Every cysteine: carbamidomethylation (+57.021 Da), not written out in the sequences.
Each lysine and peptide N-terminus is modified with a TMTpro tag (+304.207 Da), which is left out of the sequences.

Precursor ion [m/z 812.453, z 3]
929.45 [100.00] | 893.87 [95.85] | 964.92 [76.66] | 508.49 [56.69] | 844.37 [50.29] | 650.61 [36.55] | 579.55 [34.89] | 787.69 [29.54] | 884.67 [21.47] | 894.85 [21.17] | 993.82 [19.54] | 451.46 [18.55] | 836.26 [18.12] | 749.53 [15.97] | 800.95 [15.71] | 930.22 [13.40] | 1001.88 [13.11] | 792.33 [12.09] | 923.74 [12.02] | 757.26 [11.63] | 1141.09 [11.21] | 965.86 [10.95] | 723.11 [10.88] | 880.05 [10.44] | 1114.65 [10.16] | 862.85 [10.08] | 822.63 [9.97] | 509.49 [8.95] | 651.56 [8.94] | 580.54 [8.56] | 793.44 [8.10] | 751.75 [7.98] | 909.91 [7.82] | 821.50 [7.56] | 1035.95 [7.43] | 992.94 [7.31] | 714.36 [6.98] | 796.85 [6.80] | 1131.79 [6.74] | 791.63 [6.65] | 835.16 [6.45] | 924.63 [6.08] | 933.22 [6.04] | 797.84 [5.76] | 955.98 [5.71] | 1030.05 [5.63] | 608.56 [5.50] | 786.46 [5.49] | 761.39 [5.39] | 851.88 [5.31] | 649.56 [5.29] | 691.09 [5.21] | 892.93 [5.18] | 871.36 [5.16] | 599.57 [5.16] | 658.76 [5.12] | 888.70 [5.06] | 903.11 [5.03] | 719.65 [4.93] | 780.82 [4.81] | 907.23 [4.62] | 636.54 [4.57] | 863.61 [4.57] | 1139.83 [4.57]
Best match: ELFQTPGHTEELVAAGK
Conf.: very high
Intensity explained: 65%
Protein match: Proliferation marker protein Ki-67 (MKI67, P46013)
Protein positions: 1229-1245
Taxon: Homo sapiens
Order not fixed by the main ion series: L2-Q4, P6-E10
Peak annotations:
451.46,y1
508.49,y2
579.55,y3
650.61,y4
749.53,y5
757.26,y12(2+)
1001.88,y16(2+)
822.63,b4
923.74,b5
723.11,b10(2+)
787.69,b11(2+)
844.37,b12(2+)
893.87,b13(2+)
929.45,b14(2+)
964.92,b15(2+)
884.67,b13-H2O(2+)
862.85,y6 or y14-H2O(2+)
509.49,y2+i
580.54,y3+i
651.56,y4+i
924.63,b5+i

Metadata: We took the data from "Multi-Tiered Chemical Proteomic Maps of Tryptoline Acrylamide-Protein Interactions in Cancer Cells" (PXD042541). Sample organism: Homo sapiens. Sample details: strain: Ramos; material: cells. Protease for the digest: trypsin. MS2 fragmentation method: CID. Fragment masses are of low resolution, good to about 0.5 m/z.